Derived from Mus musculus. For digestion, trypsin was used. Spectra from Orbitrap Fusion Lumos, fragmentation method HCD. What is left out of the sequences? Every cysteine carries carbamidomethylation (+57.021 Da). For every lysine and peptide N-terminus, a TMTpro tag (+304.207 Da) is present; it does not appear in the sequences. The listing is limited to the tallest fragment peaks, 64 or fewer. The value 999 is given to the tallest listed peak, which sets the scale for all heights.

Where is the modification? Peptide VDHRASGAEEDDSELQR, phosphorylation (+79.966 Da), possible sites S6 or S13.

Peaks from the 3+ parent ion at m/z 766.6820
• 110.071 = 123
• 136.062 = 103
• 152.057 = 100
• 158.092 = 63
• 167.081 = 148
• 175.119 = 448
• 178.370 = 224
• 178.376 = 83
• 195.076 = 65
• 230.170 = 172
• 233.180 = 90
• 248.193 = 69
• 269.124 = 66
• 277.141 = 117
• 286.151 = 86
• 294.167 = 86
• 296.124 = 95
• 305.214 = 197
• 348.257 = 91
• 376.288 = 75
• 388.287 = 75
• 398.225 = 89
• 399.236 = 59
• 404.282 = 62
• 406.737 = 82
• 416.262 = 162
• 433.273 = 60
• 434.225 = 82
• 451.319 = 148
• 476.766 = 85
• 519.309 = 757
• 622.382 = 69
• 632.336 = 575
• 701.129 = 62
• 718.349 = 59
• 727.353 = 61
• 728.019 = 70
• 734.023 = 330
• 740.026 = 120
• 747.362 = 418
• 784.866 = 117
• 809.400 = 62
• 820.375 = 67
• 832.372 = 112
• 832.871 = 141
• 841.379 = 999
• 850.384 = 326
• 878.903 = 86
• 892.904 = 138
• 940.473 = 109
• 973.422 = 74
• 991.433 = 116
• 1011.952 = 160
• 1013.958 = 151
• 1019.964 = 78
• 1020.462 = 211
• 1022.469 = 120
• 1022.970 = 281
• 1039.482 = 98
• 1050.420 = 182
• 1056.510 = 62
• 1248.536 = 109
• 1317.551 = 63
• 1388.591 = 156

The site turns out to be S6: VDHRAS[+79.9663]GAEEDDSELQR. The ion evidence from y5 at 632.336, y6 at 747.362 and y8 at 991.433 matches a modified S6 and not a modification on S13.

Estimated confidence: 0.99
Annotation: Imm-H = 110.071; y1-NH3 = 158.092; y1 = 175.119; y2-NH3 = 286.151; int. HR = 294.167; whole tag = 305.214; a1 = 376.288; b4-NH3++ = 398.225; y3-NH3 = 399.236; b1 = 404.282; b4++ = 406.737; y3 = 416.262; b6-H3PO4++ = 476.766; b2 = 519.309; y5 = 632.336; b11-H3PO4++ = 727.353; precursor-H3PO4+++ = 734.023; y6 = 747.362; b12-H3PO4++ = 784.866; y15-H3PO4++ = 841.379; b14-H3PO4++ = 892.904; y8-H2O = 973.422; y8 = 991.433; y11 = 1248.536; y12-H3PO4 = 1317.551; y13-H3PO4 = 1388.591